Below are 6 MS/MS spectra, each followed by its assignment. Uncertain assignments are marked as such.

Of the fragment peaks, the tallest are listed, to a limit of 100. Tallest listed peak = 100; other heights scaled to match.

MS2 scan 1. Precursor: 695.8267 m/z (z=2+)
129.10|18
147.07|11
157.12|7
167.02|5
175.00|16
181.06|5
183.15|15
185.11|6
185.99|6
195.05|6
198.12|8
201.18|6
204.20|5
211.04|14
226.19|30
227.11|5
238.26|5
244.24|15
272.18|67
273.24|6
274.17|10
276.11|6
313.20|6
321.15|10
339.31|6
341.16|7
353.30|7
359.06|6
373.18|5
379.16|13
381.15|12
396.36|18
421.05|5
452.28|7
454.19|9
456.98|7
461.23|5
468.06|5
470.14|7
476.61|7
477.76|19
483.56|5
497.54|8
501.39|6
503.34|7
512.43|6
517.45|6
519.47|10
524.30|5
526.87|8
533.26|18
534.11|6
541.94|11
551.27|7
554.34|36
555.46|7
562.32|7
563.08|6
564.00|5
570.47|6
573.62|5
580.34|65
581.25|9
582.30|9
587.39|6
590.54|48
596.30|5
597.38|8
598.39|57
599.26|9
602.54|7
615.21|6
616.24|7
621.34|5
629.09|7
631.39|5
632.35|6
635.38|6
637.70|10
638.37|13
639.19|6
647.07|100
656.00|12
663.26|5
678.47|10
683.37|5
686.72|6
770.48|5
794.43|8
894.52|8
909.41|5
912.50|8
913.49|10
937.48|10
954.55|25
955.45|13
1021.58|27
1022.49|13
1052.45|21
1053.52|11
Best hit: LPQPSSGRES(ph)PR
How sure: good
Ion assignments:
ion	m/z
y1	175.00
y2	272.18
y9	1052.45
b2	211.04
b3	339.31
y1-H2O	157.12
y3-H3PO4	341.16
y4-H3PO4	470.14
y6-H3PO4	683.37
y7-H3PO4	770.48
y8-H2O	937.48
y9-H3PO4	954.55
y10-H3PO4^2	541.94
b3-H2O	321.15
b10-H3PO4	1021.58
a2	183.15
y11-H3PO4^2 or y10^2	590.54
p-H3PO4^2	647.07
b10-H3PO4+i	1022.49
y9+i	1053.52

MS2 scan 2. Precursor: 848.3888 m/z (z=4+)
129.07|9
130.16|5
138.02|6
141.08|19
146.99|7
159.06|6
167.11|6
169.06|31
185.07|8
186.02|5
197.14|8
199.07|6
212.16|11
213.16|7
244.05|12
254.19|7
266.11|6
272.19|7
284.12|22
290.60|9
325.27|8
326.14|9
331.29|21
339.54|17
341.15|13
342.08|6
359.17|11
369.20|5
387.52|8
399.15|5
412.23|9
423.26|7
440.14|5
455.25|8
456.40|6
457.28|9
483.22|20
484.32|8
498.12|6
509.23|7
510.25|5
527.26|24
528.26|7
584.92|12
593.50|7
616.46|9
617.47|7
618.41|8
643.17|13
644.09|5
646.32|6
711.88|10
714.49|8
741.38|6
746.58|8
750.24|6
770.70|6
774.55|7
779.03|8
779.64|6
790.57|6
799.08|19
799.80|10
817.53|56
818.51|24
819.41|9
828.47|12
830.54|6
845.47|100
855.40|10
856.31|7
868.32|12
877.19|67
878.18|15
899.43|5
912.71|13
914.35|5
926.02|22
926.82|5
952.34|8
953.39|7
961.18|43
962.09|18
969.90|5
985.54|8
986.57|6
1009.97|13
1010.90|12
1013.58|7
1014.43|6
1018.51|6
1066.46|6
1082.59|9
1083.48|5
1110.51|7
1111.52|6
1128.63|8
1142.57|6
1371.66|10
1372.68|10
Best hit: none found

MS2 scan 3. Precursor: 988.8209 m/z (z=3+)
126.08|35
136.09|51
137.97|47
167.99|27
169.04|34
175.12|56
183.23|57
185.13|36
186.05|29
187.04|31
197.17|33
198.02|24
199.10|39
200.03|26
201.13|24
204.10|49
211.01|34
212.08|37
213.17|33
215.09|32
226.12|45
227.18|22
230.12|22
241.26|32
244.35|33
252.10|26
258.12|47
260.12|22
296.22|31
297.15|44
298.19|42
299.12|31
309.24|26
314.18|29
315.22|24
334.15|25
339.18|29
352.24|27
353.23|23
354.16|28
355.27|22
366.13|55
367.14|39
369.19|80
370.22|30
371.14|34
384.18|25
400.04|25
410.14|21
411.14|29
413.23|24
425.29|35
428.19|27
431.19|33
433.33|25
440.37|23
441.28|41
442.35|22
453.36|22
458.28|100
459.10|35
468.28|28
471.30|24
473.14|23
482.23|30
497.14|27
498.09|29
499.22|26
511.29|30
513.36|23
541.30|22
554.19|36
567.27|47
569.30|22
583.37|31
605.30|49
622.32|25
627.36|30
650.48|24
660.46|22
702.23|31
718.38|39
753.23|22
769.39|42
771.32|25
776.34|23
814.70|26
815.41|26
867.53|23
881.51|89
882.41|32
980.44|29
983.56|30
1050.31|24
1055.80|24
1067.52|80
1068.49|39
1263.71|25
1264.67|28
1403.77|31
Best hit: GLQELAQSSGGPLPQAS(ph)PVSVYLFPGER
How sure: good
Ion assignments:
ion	m/z
y1	175.12
y4	458.28
y5	605.30
y6	718.38
y7	881.51
y8	980.44
y9	1067.52
y11	1263.71
y14^2	815.41
b4	428.19
b5	541.30
y13-H3PO4	1403.77
b4-H2O	410.14
b4-NH3	411.14
Imm-Y	136.09
y4+i	459.10
y7+i	882.41
y9+i	1068.49

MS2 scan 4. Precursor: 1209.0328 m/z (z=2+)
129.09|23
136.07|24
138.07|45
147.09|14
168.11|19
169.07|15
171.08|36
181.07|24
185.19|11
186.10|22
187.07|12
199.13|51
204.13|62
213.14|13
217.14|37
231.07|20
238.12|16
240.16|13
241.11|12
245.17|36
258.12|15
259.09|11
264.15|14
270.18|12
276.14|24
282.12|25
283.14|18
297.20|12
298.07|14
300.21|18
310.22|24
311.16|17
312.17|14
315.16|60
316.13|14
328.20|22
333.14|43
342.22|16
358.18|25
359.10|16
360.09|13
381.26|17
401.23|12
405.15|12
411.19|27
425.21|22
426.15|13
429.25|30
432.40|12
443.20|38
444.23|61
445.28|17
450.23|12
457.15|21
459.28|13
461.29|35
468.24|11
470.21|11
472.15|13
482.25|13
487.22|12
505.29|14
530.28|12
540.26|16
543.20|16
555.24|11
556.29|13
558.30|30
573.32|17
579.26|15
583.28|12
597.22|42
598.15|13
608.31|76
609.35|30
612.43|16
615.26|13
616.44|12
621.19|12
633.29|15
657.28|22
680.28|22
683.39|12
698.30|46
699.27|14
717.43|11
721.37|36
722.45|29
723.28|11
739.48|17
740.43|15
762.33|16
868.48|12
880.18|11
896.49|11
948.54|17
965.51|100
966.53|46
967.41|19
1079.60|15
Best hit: TPTEEGT(ph)PTSEQNPFLFQEGK
How sure: tentative
Competing matches: TPTEEGTPTS(ph)EQNPFLFQEGK - speculative; TPTEEGTPT(ph)SEQNPFLFQEGK - speculative
Same sequence; the site is what is uncertain.
Ion assignments under the best match:
ion	m/z
y1	147.09
y2	204.13
y3	333.14
y4	461.29
y5	608.31
y6	721.37
y7	868.48
y8	965.51
y9	1079.60
b2	199.13
b3	300.21
b4	429.25
b5	558.30
b6	615.26
y1-H2O	129.09
y2-H2O	186.10
y3-H2O	315.16
y4-H2O	443.20
y4-NH3	444.23
b2-H2O	181.07
b3-H2O	282.12
b4-H2O	411.19
b5-H2O	540.26
b6-H2O	597.22
b7-H3PO4	698.30
b9-H3PO4	896.49
a2	171.08
a4	401.23
a5	530.28
y4-NH3+i	445.28
b6-H2O+i	598.15
y5+i	609.35
b7-H3PO4+i	699.27
y8+i	966.53

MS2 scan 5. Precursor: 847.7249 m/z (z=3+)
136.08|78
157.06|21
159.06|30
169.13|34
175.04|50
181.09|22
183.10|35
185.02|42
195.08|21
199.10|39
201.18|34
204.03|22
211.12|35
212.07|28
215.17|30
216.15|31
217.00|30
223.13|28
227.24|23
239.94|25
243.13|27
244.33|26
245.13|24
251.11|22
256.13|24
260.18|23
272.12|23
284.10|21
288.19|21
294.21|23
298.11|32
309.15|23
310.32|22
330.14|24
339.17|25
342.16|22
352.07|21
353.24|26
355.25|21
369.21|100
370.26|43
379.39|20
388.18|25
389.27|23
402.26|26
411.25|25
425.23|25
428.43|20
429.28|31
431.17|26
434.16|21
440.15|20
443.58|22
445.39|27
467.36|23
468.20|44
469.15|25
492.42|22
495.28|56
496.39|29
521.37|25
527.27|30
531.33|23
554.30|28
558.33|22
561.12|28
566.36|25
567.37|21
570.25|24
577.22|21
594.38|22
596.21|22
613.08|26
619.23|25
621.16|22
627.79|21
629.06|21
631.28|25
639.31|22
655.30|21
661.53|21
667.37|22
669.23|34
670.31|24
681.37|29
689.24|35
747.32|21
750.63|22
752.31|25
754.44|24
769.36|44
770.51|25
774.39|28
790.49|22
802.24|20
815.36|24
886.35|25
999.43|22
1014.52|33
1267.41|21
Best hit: unknown

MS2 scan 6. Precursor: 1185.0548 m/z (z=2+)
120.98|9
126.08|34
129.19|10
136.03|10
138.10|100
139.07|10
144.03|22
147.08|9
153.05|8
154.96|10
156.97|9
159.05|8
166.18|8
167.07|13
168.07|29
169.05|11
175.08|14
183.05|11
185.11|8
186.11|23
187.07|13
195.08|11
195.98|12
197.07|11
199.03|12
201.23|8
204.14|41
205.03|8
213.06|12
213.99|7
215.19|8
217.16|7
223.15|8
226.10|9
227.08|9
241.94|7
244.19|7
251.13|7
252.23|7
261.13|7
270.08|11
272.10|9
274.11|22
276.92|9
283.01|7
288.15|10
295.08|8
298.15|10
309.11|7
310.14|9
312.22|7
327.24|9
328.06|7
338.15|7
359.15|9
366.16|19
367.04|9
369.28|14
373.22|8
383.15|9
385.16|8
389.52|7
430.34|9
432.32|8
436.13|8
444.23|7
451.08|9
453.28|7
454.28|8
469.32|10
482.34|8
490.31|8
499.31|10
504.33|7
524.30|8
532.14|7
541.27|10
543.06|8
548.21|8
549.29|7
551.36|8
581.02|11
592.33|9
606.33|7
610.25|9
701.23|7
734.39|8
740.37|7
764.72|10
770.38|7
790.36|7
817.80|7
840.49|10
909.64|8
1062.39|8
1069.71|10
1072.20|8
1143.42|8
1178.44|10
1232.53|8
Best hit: no confident match

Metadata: This one is from Mus musculus. The spectra were recorded on Orbitrap Fusion Lumos. Fragment masses are of low resolution, good to about 0.5 m/z.